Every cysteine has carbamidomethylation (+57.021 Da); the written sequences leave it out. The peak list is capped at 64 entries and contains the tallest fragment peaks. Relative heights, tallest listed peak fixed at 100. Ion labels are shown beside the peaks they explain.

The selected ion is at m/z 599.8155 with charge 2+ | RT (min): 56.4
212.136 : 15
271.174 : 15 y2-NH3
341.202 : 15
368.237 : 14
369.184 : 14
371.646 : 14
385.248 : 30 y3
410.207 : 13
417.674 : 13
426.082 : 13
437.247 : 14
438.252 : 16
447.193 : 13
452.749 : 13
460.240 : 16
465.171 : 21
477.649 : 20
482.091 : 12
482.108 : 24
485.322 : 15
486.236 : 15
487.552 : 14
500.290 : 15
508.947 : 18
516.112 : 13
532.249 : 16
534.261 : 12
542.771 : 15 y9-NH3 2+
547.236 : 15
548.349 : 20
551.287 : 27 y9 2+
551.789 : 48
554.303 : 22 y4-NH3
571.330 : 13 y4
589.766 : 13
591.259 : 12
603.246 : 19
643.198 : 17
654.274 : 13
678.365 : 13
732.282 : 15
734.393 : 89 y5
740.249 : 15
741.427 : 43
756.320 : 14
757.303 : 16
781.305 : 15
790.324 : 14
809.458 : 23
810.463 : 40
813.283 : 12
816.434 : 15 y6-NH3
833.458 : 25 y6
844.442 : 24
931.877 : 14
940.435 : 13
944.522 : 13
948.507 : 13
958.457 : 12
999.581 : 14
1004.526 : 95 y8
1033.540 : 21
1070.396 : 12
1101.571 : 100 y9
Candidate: PPGNVYWPLR, probability 0.99
Molecular formula: C58H83N15O13; Matched intensity: 33%; Bond coverage: 6 of 9; Observed mass: 1197.616 Da; Order not fixed by the main ion series: G3-N4, P8-R10

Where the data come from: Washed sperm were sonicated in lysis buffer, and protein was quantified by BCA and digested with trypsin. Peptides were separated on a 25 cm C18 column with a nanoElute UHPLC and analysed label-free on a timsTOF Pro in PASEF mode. The sample: organism: Macaca fascicularis; material: sperm. The proteins had been digested by trypsin. The instrument in this experiment was timsTOF Pro.